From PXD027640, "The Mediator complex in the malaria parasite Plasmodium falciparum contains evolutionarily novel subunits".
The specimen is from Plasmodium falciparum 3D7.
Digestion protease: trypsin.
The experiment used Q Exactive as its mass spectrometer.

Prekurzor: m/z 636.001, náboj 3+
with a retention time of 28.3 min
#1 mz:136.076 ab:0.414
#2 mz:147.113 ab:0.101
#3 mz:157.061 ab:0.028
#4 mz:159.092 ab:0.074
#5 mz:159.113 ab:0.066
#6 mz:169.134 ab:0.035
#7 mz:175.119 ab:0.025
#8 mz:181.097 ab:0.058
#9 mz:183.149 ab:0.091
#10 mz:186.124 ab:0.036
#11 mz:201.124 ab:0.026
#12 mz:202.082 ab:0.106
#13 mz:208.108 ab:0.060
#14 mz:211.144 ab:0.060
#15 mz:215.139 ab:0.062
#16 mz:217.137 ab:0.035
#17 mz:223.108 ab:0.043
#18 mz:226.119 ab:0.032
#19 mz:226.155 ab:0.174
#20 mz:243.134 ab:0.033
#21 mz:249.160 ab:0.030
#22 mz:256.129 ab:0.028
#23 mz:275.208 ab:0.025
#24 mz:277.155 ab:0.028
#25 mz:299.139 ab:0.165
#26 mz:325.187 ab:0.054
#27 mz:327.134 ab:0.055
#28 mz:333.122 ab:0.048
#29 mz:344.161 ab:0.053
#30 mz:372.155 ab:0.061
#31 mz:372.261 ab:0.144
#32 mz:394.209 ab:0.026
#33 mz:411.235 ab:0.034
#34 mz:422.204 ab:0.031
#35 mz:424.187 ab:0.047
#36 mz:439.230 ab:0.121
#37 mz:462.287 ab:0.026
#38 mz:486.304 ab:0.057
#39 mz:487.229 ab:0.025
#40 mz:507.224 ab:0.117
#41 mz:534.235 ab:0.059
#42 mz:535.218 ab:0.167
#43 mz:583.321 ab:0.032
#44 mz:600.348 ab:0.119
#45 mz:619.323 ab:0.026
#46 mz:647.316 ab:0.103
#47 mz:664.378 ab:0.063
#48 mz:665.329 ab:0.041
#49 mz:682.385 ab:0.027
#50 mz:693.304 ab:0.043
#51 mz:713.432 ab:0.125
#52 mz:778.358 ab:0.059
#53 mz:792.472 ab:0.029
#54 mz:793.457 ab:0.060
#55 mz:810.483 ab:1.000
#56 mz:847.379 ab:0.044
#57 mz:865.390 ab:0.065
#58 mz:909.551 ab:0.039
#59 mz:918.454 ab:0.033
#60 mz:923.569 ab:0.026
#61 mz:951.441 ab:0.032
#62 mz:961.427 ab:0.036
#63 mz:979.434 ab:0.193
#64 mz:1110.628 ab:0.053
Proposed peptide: QPYYLMSNVPLNNPKK
Certainty: 99%
Modifications: none; Chemical formula: C87H136N22O24S; Intensity explained: 78%; Cleavages seen: 11 of 15; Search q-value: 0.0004; Protein's organism: Plasmodium falciparum; Observed mass: 1904.981 Da
Fragment annotation: {"147.113": "y1", "275.208": "y2", "372.261": "y3", "486.304": "y4", "600.348": "y5", "713.432": "y6", "810.483": "y7", "909.551": "y8", "1110.628": "y10", "226.119": "b2", "665.329": "b5", "583.321": "y5-NH3", "793.457": "y7-NH3", "208.108": "b2-H2O", "372.155": "b3-NH3", "534.235": "b4-H2O", "535.218": "b4-NH3", "647.316": "b5-H2O", "778.358": "b6-H2O", "865.390": "b7-H2O", "979.434": "b8-H2O", "183.149": "int PL-CO", "202.082": "int SN", "211.144": "int PL", "226.155": "int PK", "249.160": "int YL-CO", "277.155": "int YL", "299.139": "int YY-CO", "325.187": "int PLN", "327.134": "int YY", "333.122": "int MSN", "424.187": "int PYY", "439.230": "int PLNN", "664.378": "int PLNNPK", "136.076": "immonium Y"}